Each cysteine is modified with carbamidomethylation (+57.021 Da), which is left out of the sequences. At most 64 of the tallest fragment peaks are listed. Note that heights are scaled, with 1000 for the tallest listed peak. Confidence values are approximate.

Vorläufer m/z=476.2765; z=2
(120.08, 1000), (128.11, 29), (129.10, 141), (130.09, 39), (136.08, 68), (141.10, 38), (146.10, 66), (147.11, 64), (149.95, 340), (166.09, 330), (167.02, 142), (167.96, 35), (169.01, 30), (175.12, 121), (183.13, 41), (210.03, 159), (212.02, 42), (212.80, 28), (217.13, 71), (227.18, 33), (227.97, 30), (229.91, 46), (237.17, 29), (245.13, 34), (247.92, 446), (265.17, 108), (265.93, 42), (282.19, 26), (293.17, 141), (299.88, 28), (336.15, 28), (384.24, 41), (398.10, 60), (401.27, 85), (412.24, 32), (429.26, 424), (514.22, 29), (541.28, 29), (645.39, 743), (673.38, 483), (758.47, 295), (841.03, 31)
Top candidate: [Delta:H(2)C(2)]-RVFPFIF
Estimated probability: 0.90
Other contenders: none close
PTMs: an acetaldehyde adduct on the N-terminus | Precursor mass error: +0.7 ppm | Cleavages seen: 5 of 6 | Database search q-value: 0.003 | From protein: 3-oxo-5-alpha-steroid 4-dehydrogenase 1 (TDE_2697, Q73J79) | Protein positions: 251-257 | Measured neutral mass: 950.538 Da | Order taken from the database: P4-F5
Annotation:
120.08	imm. F
166.09	y1
183.13	b1
265.17	b2-NH3
282.19	b2
401.27	a3
412.24	b3-NH3
429.26	b3
645.39	a5
673.38	b5

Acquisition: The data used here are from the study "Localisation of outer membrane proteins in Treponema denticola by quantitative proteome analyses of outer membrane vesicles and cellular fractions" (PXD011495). Source species: Treponema denticola ATCC 35405. Sample conditions: strain: ATCC 35405. Peptides were produced with trypsin as the protease. What were the spectra measured on? Q Exactive.